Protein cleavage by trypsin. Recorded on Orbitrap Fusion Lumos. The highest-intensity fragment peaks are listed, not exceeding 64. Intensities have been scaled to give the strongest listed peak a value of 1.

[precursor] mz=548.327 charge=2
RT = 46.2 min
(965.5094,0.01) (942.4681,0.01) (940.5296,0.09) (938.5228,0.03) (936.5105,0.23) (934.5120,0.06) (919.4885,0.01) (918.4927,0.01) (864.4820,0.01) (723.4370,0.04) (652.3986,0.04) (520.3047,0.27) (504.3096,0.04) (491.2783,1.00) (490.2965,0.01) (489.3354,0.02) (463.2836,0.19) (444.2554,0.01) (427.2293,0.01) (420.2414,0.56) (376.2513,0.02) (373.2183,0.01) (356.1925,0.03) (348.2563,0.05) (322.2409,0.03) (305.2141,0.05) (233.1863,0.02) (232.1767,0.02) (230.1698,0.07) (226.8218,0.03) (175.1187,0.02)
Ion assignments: y1 = 175.1187, whole tag = 305.2141, a1 = 348.2563, y3-NH3 = 356.1925, y3 = 373.2183, b1 = 376.2513, y4-NH3 = 427.2293, y4 = 444.2554, b2 = 489.3354, b3 = 652.3986, b4 = 723.4370
Proposed peptide: (+304.21)-ALYAPTR - probable, 90%
PTMs: a TMTpro tag on the N-terminus; Molecular formula: C44[13C]7H83N11[15N]2O13; Calculated mass: 1094.6409 Da; Share of listed intensity explained: 10%; Bonds covered: 5 of 6; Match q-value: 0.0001; Residues the ladder does not order: P5-T6